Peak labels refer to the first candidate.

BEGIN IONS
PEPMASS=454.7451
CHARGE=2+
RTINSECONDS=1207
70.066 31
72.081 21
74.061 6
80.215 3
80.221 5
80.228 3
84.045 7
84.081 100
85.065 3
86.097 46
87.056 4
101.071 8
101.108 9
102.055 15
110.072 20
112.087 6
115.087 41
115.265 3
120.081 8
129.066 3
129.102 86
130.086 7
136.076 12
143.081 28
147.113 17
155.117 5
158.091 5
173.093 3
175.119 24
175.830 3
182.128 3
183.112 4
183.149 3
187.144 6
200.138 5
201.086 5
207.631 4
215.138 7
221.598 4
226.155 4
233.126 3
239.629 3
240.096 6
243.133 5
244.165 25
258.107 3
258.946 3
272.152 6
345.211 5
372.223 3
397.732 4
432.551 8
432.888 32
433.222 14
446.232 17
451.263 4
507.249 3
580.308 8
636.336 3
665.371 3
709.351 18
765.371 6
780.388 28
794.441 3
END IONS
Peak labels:
- y1 +R, 175.119
- y3 +YL, 451.263
- y4 +E, 580.308
- y5 +E, 709.351
- y6 +A, 780.388
- b2 +KA, 200.138
- y1-NH3, 158.091
- b2-H2O, 182.128
- b2-NH3, 183.112
- a1, 101.108
- precursor-NH3²⁺, 446.232
- Imm-E-H2O, 84.045
- Imm-K-NH3, 84.081
- Imm-L/I, 86.097
- Imm-E, 102.055
- Imm-R-NH3, 112.087
- Imm-Y, 136.076
Putative peptide: KAEEYLR, 99%
PTMs: none
Theoretical neutral mass: 907.4763 Da
Cleavages seen: 5 of 6
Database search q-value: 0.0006
Protein: Origin recognition complex subunit 6 (ORC6, Q9Y5N6)
Location: 23-29
Organism: Homo sapiens
Order taken from the database: Y5-L6

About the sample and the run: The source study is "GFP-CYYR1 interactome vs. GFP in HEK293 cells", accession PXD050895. Source species: Homo sapiens. Conditions of this sample: strain: HEK293; material: cell lysate; extract: GFP-Trap affinity pull-down. The protein sample was treated with trypsin for digestion. The fragmentation method was HCD, and the measurements were made on Q Exactive HF-X.